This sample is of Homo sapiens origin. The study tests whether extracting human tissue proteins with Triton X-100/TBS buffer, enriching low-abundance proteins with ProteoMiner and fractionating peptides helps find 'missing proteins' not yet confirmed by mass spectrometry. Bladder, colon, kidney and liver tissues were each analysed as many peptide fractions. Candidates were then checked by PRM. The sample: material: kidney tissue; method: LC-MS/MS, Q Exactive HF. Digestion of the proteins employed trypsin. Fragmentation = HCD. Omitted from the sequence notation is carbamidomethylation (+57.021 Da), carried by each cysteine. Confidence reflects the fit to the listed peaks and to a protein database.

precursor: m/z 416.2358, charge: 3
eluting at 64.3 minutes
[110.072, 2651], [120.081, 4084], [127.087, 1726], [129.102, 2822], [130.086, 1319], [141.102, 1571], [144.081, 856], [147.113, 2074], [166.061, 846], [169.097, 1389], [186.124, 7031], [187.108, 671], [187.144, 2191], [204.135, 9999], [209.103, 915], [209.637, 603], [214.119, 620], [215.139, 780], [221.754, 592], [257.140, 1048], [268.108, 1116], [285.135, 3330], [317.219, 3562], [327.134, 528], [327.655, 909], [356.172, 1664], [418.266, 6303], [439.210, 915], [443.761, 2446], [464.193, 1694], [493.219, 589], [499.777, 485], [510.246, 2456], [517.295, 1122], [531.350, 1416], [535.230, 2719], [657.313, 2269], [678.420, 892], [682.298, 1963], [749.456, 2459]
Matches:
#1 NVFHAFITIGK | 0.99
Elemental formula: C60H91N15O14
Calculated monoisotopic mass: 1245.6870 Da
Mass error: -1.1 ppm
Precursor neutral mass: 1245.686 Da
Assignments: 204.135 is y2, 186.124 is a2, 418.266 is y4, 120.081 is imm(F), 317.219 is y3, 285.135 is int FH, 129.102 is y1-H2O, 110.072 is imm(H), 749.456 is y7, 443.761 is y8 2+, 187.144 is int IT-CO, 147.113 is y1, 356.172 is int FHA, 531.350 is y5, 130.086 is y1-NH3, 517.295 is y9 2+, 257.140 is int FH-CO, 209.103 is int HA, 678.420 is y6, 215.139 is int IT, 187.108 is y2-NH3, 214.119 is b2, 209.637 is y4 2+